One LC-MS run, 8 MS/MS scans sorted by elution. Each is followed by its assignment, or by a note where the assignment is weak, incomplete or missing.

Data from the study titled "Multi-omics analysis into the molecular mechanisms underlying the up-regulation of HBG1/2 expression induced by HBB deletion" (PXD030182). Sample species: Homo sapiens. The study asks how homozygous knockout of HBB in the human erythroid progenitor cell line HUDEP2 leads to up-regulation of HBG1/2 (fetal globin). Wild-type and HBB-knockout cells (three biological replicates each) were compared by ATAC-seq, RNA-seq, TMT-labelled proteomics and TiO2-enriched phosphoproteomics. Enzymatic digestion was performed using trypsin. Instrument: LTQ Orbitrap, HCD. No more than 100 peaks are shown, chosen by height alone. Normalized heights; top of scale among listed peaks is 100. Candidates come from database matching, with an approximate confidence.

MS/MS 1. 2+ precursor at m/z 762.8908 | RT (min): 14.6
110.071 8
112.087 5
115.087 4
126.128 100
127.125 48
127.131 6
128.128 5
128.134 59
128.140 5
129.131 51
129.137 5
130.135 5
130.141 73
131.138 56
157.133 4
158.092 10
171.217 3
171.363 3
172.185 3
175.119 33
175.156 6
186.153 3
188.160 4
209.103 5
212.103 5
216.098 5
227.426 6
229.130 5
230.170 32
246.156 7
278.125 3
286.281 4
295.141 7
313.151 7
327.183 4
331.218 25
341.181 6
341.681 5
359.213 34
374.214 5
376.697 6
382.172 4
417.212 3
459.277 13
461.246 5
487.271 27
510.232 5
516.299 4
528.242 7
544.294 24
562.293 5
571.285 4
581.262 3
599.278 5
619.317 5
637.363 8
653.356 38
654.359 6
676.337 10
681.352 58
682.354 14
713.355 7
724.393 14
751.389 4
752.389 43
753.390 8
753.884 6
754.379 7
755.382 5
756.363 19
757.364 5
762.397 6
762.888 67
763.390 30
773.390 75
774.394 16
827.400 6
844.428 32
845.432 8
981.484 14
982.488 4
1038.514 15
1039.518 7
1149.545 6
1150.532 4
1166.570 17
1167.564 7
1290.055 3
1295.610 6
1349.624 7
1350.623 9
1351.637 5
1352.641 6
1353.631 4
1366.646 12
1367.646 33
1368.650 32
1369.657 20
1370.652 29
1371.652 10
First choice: [+229.1629]-EQGHAPGGTSQAR
Probability: 99%
Next best: none found
Intensity explained: 80%; Bond coverage: 12 of 12; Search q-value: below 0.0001; Order taken from the database: none
Peak labels:
126.128  reporter ion
773.390  y8
130.141  reporter ion
762.888  p^2+
128.134  reporter ion
681.352  b4
131.138  reporter ion
129.131  reporter ion
127.125  reporter ion
752.389  b5
653.356  a4
359.213  b1
175.119  y1
844.428  y9
230.170  intact tag
763.390  p^2+ M+1
487.271  b2
331.218  a1
544.294  b3
756.363  y8-NH3
1166.570  y12
774.394  y8 M+1
1038.514  y11
981.484  y10
682.354  b4 M+1
724.393  a5
459.277  a2
676.337  y7
158.092  y1-NH3
845.432  y9 M+1
110.071  immonium H
753.390  b5 M+1
313.151  internal-PGGT
528.242  internal-PGGTSQ
1167.564  y12 M+1
246.156  y2
754.379  p-NH3^2+
1039.518  y11 M+1
1149.545  y12-NH3
827.400  y9-NH3
654.359  a4 M+1
127.131  reporter ion
619.317  y6
129.137  reporter ion
216.098  internal-SQ
212.103  internal-PGG
461.246  y4
562.293  y5
128.128  reporter ion
229.130  y2-NH3
128.140  reporter ion
374.214  y3
112.087  immonium R-NH3
209.103  internal-HA
130.135  reporter ion
757.364  y8-NH3 M+1
516.299  a3
982.488  y10 M+1

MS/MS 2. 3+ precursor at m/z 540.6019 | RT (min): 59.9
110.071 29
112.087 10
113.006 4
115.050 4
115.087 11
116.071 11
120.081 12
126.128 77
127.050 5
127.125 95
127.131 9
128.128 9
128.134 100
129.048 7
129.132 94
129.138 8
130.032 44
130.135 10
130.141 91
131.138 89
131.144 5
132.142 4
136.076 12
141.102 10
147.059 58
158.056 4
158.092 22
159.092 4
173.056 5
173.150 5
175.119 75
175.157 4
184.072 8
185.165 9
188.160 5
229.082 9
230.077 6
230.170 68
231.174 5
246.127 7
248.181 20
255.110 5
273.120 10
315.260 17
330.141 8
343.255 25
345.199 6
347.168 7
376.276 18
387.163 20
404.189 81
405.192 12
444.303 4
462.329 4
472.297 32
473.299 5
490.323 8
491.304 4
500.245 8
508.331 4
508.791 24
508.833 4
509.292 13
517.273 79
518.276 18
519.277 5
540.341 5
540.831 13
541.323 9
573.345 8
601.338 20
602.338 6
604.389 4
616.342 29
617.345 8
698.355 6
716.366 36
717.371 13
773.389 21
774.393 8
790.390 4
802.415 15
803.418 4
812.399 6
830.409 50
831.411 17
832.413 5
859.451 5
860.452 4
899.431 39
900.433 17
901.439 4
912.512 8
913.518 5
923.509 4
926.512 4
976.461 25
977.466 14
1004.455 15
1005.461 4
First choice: [+229.1629]-LEEDGGC[+71.0371]VIGGDR
Probability: 90%
Next best: none found
Peak labels:
128.134  reporter ion
127.125  reporter ion
129.132  reporter ion
130.141  reporter ion
131.138  reporter ion
404.189  y4
517.273  y5
126.128  reporter ion
175.119  y1
230.170  intact tag
830.409  b6
716.366  b4
472.297  b2
616.342  y6
343.255  b1
976.461  a7
158.092  y1-NH3
773.389  b5
387.163  y4-NH3
601.338  b3
518.276  y5 M+1
315.260  a1
831.411  b6 M+1
1004.455  b7
802.415  a6
977.466  a7 M+1
717.371  b4 M+1
405.192  y4 M+1
130.135  reporter ion
112.087  immonium R-NH3
273.120  y2-NH3
128.128  reporter ion
127.131  reporter ion
573.345  a3
129.138  reporter ion
617.345  y6 M+1
500.245  y5-NH3
774.393  b5 M+1
330.141  y3-NH3
347.168  y3
230.077  internal-DGG
812.399  b6-H2O
602.338  b3 M+1
698.355  b4-H2O
832.413  b6 M+2
131.144  reporter ion
173.056  internal-DG
519.277  y5 M+2
473.299  b2 M+1
231.174  intact tag M+1
803.418  a6 M+1
1005.461  b7 M+1
132.142  reporter ion M+1
790.390  y7
444.303  a2
115.050  internal-GG

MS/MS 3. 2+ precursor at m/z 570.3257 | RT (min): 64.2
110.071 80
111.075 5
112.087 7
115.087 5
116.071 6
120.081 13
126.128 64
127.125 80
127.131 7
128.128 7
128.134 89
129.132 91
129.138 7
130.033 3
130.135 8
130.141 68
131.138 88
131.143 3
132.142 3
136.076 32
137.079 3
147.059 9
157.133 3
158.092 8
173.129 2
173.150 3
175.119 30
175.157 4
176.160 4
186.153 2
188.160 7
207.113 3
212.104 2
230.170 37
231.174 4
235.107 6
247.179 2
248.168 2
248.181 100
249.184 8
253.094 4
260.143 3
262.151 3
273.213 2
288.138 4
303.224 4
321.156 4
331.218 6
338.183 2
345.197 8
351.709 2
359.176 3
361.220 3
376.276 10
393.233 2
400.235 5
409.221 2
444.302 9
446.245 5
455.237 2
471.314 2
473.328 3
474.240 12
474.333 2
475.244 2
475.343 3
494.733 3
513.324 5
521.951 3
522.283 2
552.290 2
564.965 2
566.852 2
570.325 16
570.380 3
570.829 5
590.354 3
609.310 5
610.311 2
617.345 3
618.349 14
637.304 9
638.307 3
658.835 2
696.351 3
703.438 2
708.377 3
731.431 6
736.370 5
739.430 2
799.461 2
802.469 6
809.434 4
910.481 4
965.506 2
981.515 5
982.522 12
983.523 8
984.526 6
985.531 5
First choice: [+229.1629]-TIC[+71.0371]IAYR
Probability: 40%
Next best: [+229.1629]-TLC[+71.0371]IAYR (40%); [+229.1629]-TLC[+71.0371]LAYR (5%)
Peak labels, taking the likeliest candidate:
129.132  reporter ion
128.134  reporter ion
131.138  reporter ion
127.125  reporter ion
130.141  reporter ion
126.128  reporter ion
230.170  intact tag
136.076  immonium Y
175.119  y1
570.325  p^2+
618.349  b3
444.302  b2
130.135  reporter ion
158.092  y1-NH3
128.128  reporter ion
127.131  reporter ion
129.138  reporter ion
112.087  immonium R-NH3
802.469  b5
331.218  b1
731.431  b4
570.829  p^2+ M+1
321.156  y2-NH3
809.434  y6
303.224  a1
231.174  intact tag M+1
590.354  a3
696.351  y5
131.143  reporter ion
132.142  reporter ion M+1
359.176  internal-C[+71.0371]IA
137.079  immonium Y M+1
338.183  y2
703.438  a4
409.221  y3

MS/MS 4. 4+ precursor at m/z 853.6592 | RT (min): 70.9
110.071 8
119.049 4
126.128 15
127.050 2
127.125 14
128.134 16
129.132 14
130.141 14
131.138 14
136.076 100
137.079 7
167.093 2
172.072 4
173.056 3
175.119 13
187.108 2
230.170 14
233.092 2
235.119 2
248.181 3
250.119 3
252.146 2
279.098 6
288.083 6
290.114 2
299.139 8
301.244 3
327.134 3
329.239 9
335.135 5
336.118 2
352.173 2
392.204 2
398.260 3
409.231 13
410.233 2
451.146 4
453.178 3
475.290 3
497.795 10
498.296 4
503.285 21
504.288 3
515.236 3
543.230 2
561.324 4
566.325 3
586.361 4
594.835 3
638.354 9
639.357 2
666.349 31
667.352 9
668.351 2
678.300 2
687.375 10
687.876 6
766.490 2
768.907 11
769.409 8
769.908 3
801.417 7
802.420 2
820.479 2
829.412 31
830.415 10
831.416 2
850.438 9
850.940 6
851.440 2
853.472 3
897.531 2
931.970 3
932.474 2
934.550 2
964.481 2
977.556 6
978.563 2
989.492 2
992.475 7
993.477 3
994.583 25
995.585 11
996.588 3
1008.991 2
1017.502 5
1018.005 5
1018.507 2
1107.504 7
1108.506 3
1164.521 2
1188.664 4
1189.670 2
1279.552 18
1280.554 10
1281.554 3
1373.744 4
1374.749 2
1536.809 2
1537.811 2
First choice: [+229.1629]-VC[+71.0371]YYYDGDVGNYYYGQGHPMK[+229.1629]PHR
Probability: 90%
Next best: none found
Peak labels:
136.076  immonium Y
666.349  b3
829.412  b4
994.583  y6
503.285  b2
1279.552  b8
128.134  reporter ion
126.128  reporter ion
230.170  intact tag
127.125  reporter ion
131.138  reporter ion
129.132  reporter ion
130.141  reporter ion
175.119  y1
409.231  y3
768.907  y11^2+
995.585  y6 M+1
497.795  y6^2+
687.375  y10^2+
830.415  b4 M+1
1280.554  b8 M+1
667.352  b3 M+1
638.354  a3
329.239  b1
850.438  y12^2+
769.409  y11^2+ M+1
299.139  internal-YY-CO
110.071  immonium H
992.475  b5
137.079  immonium Y M+1
801.417  a4
1107.504  b6
850.940  y12^2+ M+1
687.876  y10^2+ M+1
279.098  internal-YD
977.556  y6-NH3
288.083  internal-DGD
1017.502  y15^2+
335.135  internal-GNY
1018.005  y15^2+ M+1
451.146  internal-YDGD
1188.664  y8
1373.744  y10
586.361  internal-PMK[+229.1629]
498.296  y6^2+ M+1
172.072  internal-GN
504.288  b2 M+1
594.835  y8^2+
1281.554  b8 M+2
301.244  a1
1108.506  b6 M+1
475.290  a2
931.970  y13^2+
566.325  y7^2+
996.588  y6 M+2
327.134  internal-YY
769.908  y11^2+ M+2
993.477  b5 M+1
173.056  internal-DG
1374.749  y10 M+1
831.416  b4 M+2
1536.809  y11
802.420  a4 M+1
932.474  y13^2+ M+1
851.440  y12^2+ M+2
766.490  y4
1008.991  y15-NH3^2+
1018.507  y15^2+ M+2
639.357  a3 M+1
235.119  internal-HP
336.118  internal-YDG
978.563  y6-NH3 M+1
964.481  a5
392.204  y3-NH3
410.233  y3 M+1
897.531  y5
1189.670  y8 M+1
668.351  b3 M+2
1164.521  b7
1537.811  y11 M+1

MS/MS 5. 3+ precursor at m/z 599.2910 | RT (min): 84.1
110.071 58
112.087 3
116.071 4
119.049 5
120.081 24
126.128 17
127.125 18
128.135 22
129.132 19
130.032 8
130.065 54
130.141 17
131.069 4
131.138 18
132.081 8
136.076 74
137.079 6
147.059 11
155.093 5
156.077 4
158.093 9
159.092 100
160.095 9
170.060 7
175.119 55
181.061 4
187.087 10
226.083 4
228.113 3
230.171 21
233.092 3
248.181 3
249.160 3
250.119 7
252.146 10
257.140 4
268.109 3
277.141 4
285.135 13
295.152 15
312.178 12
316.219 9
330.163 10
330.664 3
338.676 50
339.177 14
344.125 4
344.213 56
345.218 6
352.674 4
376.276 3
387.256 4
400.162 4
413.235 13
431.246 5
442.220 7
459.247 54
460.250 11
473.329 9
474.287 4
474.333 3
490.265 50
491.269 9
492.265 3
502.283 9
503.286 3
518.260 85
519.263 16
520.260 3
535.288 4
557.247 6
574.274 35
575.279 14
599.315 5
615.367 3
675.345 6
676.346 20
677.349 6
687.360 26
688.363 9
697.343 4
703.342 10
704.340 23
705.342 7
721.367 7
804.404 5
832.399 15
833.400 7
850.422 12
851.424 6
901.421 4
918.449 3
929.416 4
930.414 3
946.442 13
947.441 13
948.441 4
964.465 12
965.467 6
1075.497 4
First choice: [+229.1629]-NC[+71.0371]WQNYLDFHR
Probability: 90%
Next best: none found
Peak labels:
159.092  immonium W
518.260  b2
136.076  immonium Y
110.071  immonium H
344.213  b1
175.119  y1
459.247  y3
490.265  a2
574.274  y4
687.360  y5
120.081  immonium F
704.340  b3
128.135  reporter ion
230.171  intact tag
676.346  a3
129.132  reporter ion
127.125  reporter ion
131.138  reporter ion
126.128  reporter ion
130.141  reporter ion
519.263  b2 M+1
832.399  b4
295.152  y2-NH3
575.279  y4 M+1
946.442  b5
285.135  internal-FH
947.441  b5 M+1
312.178  y2
964.465  y7
850.422  y6
460.250  y3 M+1
316.219  a1
688.363  y5 M+1
160.095  immonium W M+1
491.269  a2 M+1
158.093  y1-NH3
705.342  b3 M+1
442.220  y3-NH3
833.400  b4 M+1
965.467  y7 M+1
557.247  y4-NH3
345.218  b1 M+1
137.079  immonium Y M+1
677.349  a3 M+1
851.424  y6 M+1
804.404  a4
948.441  b5 M+2
400.162  internal-DFH
257.140  internal-FH-CO
929.416  b5-NH3
1075.497  y8-NH3
930.414  b5-NH3 M+1
112.087  immonium R-NH3
918.449  a5

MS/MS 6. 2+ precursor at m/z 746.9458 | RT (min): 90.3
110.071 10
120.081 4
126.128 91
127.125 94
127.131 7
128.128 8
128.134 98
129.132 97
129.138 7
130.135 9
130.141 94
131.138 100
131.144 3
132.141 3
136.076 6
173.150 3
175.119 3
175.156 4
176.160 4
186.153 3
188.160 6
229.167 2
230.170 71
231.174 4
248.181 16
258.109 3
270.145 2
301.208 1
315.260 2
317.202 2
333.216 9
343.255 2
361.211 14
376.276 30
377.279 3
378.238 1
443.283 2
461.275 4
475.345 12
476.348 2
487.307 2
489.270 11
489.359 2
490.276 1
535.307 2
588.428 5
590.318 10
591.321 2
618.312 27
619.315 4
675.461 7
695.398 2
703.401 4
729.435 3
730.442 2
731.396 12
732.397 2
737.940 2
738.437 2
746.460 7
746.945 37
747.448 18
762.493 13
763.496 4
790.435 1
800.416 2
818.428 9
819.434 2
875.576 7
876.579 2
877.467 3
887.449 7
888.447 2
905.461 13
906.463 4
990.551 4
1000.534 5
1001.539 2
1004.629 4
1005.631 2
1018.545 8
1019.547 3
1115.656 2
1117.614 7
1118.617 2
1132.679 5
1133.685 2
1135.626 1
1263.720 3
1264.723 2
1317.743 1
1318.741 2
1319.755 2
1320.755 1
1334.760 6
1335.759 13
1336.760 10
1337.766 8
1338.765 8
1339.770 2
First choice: [+229.1629]-MQEISSLVK[+229.1629]
Probability: 99%
Next best: none found
Intensity explained: 87%; Bond coverage: 8 of 8; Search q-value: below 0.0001; Order taken from the database: none
Peak labels:
131.138  reporter ion
128.134  reporter ion
129.132  reporter ion
127.125  reporter ion
130.141  reporter ion
126.128  reporter ion
230.170  intact tag
746.945  p^2+
376.276  y1
618.312  b3
747.448  p^2+ M+1
361.211  b1
762.493  y5
905.461  b6
475.345  y2
731.396  b4
489.270  b2
590.318  a3
130.135  reporter ion
818.428  b5
333.216  a1
1018.545  b7
128.128  reporter ion
1117.614  b8
887.449  b6-H2O
127.131  reporter ion
129.138  reporter ion
675.461  y4
875.576  y6
1000.534  b7-H2O
588.428  y3
1132.679  y8
231.174  intact tag M+1
619.315  b3 M+1
703.401  a4
906.463  b6 M+1
990.551  a7
763.496  y5 M+1
1004.629  y7
461.275  a2
377.279  y1 M+1
131.144  reporter ion
132.141  reporter ion M+1
877.467  a6
1019.547  b7 M+1
258.109  internal-QE
1118.617  b8 M+1
819.434  b5 M+1
1001.539  b7-H2O M+1
800.416  b5-H2O
732.397  b4 M+1
737.940  p-H2O^2+
738.437  p-H2O^2+ M+1
1133.685  y8 M+1
876.579  y6 M+1
888.447  b6-H2O M+1
476.348  y2 M+1
1115.656  y8-NH3
591.321  a3 M+1
1005.631  y7 M+1
790.435  a5
490.276  b2 M+1

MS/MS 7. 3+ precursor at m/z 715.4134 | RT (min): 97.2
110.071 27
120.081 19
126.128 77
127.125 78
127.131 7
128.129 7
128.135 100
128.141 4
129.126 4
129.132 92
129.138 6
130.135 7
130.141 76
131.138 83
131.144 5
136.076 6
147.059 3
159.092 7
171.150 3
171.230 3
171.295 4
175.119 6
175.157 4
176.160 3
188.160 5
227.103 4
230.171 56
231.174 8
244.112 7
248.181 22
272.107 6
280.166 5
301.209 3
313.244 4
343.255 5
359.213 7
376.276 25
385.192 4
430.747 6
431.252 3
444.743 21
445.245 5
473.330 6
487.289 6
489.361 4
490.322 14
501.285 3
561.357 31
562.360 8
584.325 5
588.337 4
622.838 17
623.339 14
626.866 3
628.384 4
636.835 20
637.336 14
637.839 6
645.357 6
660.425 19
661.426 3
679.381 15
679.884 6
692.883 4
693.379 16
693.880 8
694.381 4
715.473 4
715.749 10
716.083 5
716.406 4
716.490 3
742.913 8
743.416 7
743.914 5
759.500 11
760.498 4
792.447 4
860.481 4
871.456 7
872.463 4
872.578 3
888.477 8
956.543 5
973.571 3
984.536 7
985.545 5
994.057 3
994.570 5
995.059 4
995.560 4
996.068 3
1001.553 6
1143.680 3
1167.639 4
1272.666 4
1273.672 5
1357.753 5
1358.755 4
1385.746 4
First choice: [+229.1629]-EFRPEIPC[+71.0371]IVVANK[+229.1629]
Probability: 90%
Next best: none found
Peak labels:
128.135  reporter ion
129.132  reporter ion
131.138  reporter ion
127.125  reporter ion
126.128  reporter ion
130.141  reporter ion
230.171  intact tag
561.357  y3
376.276  y1
444.743  b5^2+
636.835  b8^2+
120.081  immonium F
660.425  y4
693.379  b9^2+
637.336  b8^2+ M+1
490.322  y2
759.500  y5
742.913  b10^2+
562.360  y3 M+1
693.880  b9^2+ M+1
231.174  intact tag M+1
888.477  b5
871.456  b5-NH3
128.129  reporter ion
127.131  reporter ion
984.536  b6-NH3
244.112  internal-PC[+71.0371]-CO
359.213  b1
130.135  reporter ion
743.416  b10^2+ M+1
637.839  b8^2+ M+2
272.107  internal-PC[+71.0371]
645.357  b3-NH3
129.138  reporter ion
743.914  b10^2+ M+2
1357.753  a9
1273.672  b8 M+1
445.245  b5^2+ M+1
985.545  b6-NH3 M+1
131.144  reporter ion
385.192  internal-IPC[+71.0371]
860.481  a5
1358.755  a9 M+1
128.141  reporter ion
792.447  b11^2+
227.103  internal-PE
872.463  b5-NH3 M+1
129.126  reporter ion
1385.746  b9
760.498  y5 M+1
694.381  b9^2+ M+2
1272.666  b8
1143.680  y8
661.426  y4 M+1
501.285  b6^2+
872.578  y6

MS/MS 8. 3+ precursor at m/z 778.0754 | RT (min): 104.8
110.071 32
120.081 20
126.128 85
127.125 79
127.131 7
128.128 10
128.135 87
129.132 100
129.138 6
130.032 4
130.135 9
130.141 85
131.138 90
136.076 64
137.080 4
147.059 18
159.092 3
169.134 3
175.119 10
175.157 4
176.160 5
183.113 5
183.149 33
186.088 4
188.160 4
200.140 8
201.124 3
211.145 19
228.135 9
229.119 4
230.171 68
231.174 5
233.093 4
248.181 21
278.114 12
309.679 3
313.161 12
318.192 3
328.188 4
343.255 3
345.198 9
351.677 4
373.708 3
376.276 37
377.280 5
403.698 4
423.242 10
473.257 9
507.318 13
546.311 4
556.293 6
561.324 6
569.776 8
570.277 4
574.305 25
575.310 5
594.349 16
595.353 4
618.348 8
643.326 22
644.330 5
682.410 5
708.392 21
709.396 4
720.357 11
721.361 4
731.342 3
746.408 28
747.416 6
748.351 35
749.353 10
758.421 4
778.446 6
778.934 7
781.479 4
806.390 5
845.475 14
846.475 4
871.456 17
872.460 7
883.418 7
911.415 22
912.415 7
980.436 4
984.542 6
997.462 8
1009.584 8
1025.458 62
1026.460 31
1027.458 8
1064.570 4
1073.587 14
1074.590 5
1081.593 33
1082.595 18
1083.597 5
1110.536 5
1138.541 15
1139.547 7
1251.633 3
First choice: [+229.1629]-DQTC[+71.0371]YNIIPLYNSMK[+229.1629]
Probability: 90%
Next best: none found
Peak labels:
129.132  reporter ion
131.138  reporter ion
128.135  reporter ion
126.128  reporter ion
130.141  reporter ion
127.125  reporter ion
230.171  intact tag
136.076  immonium Y
1025.458  b6
376.276  y1
748.351  b4
183.149  internal-IP-CO
1081.593  y7
1026.460  b6 M+1
574.305  b3
911.415  b5
708.392  y4
211.145  internal-IP
1082.595  y7 M+1
871.456  y5
594.349  y3
1138.541  b7
507.318  y2
278.114  internal-YN
720.357  a4
749.353  b4 M+1
128.128  reporter ion
130.135  reporter ion
473.257  b2
345.198  b1
228.135  internal-NI
997.462  a6
1027.458  b6 M+2
200.140  internal-NI-CO
872.460  y5 M+1
912.415  b5 M+1
127.131  reporter ion
883.418  a5
1139.547  b7 M+1
984.542  y6
129.138  reporter ion
556.293  b3-H2O
1083.597  y7 M+2
377.280  y1 M+1
575.310  b3 M+1
231.174  intact tag M+1
709.396  y4 M+1
595.353  y3 M+1
546.311  a3
721.361  a4 M+1
1064.570  y7-NH3
137.080  immonium Y M+1
1251.633  b8